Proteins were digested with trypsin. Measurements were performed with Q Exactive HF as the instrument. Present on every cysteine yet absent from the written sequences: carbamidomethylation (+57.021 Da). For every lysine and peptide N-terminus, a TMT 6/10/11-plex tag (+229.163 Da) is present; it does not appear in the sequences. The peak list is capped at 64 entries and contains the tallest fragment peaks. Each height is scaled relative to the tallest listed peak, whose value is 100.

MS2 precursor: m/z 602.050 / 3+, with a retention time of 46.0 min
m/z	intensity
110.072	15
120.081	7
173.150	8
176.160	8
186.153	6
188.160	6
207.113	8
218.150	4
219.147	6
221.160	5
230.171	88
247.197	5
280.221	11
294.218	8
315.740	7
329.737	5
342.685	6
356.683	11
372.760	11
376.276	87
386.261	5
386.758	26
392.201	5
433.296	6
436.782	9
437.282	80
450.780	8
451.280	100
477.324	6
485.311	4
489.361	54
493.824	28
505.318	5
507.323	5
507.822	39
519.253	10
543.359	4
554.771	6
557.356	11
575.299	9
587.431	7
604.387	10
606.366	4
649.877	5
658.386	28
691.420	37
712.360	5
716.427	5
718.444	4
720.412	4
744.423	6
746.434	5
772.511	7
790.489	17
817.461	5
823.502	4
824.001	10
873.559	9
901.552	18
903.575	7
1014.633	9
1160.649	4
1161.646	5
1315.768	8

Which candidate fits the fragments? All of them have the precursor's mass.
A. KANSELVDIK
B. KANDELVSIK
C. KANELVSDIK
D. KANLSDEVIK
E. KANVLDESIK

C - KANELVSDIK.

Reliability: strong, 90%
Assignments: 451.280 [b4 2+], 230.171 [cleaved tag], 376.276 [y1], 489.361 [y2], 507.822 [b5 2+], 691.420 [y4], 658.386 [b8 2+], 386.758 [b3 2+], 901.552 [b4], 790.489 [y5], 557.356 [b6 2+], 604.387 [y3], 1014.633 [b5], 873.559 [a4], 1315.768 [b8], 294.218 [b1 2+], 903.575 [y6], 772.511 [b3], 587.431 [b1], 649.877 [b8-NH3 2+], 329.737 [b2 2+]